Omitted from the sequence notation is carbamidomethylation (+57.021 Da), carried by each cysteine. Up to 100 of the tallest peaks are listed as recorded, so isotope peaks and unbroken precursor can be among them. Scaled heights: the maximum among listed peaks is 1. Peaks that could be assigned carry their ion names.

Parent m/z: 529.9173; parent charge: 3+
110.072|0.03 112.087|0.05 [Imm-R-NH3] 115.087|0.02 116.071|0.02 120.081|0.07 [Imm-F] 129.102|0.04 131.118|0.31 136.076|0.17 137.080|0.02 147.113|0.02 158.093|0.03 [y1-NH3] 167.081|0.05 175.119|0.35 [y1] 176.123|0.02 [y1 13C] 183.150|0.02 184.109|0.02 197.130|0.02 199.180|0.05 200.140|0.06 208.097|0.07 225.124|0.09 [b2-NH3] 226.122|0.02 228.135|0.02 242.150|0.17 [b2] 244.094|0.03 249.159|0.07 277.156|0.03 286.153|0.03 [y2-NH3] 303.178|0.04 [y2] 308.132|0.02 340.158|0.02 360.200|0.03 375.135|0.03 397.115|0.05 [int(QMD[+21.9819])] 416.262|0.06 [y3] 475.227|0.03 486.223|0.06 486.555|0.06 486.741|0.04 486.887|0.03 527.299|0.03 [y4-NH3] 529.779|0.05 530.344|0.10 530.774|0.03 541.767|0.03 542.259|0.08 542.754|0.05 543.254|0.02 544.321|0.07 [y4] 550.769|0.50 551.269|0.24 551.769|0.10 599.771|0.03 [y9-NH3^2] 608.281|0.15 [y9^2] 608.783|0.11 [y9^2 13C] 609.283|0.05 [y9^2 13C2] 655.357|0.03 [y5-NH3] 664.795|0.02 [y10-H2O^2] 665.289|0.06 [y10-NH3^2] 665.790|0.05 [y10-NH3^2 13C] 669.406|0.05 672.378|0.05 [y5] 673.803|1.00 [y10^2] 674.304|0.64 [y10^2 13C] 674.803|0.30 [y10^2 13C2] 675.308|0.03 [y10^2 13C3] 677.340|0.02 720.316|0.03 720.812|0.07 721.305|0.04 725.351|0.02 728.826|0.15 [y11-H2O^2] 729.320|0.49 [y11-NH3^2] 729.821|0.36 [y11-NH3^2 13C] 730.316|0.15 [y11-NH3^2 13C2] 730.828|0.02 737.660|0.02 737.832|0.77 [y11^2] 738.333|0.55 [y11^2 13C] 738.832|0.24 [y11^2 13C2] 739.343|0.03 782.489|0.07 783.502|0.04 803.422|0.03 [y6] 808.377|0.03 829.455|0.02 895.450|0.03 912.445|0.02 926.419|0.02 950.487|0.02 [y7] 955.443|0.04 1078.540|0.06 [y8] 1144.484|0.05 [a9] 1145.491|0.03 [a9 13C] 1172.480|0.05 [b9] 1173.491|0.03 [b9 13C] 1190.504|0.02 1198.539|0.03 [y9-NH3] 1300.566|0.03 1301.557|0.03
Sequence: IQMDQFMQQLQR with a sodium ion in place of a proton (+21.982 Da) (unlocalised) [highly likely]

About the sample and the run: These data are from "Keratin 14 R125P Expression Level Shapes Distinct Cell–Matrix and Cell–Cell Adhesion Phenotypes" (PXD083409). The material is from Homo sapiens. Recorded for this sample: material: integrin adhesion complexes from keratinocytes; time: 72 h culture; extract: DTBP-crosslinked integrin adhesion complex isolation, in-gel trypsin digestion. enzyme=trypsin. Data were collected on Q Exactive HF.